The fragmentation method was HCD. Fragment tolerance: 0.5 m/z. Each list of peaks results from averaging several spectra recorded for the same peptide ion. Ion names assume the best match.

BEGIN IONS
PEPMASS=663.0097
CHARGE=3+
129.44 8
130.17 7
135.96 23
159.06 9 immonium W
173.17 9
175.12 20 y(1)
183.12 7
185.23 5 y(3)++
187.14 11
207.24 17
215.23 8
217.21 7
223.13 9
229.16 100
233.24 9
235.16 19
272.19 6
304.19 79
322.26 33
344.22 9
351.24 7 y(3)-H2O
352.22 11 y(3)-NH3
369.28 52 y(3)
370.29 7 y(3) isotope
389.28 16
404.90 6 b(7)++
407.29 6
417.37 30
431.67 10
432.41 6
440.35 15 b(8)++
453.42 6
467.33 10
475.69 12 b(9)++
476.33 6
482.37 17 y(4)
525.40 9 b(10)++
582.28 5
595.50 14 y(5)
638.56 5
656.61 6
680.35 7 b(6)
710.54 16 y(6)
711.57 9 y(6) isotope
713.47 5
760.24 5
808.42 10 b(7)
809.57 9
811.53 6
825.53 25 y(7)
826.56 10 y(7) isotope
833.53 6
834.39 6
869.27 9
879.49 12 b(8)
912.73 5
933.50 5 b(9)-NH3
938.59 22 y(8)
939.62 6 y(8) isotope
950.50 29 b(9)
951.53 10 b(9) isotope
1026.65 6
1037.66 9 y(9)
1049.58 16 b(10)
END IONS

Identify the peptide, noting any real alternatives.
NGQHGWQAAVLDDLIPPR, near certain

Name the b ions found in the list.
b6, b7, b8, b9 and b10.

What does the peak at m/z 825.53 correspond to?
The ion y(7) gives the peak at m/z 825.53; it corresponds to the last 7 residues (DDLIPPR), charge 1+.

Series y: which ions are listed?
y1, y3, y4, y5, y6, y7, y8 and y9.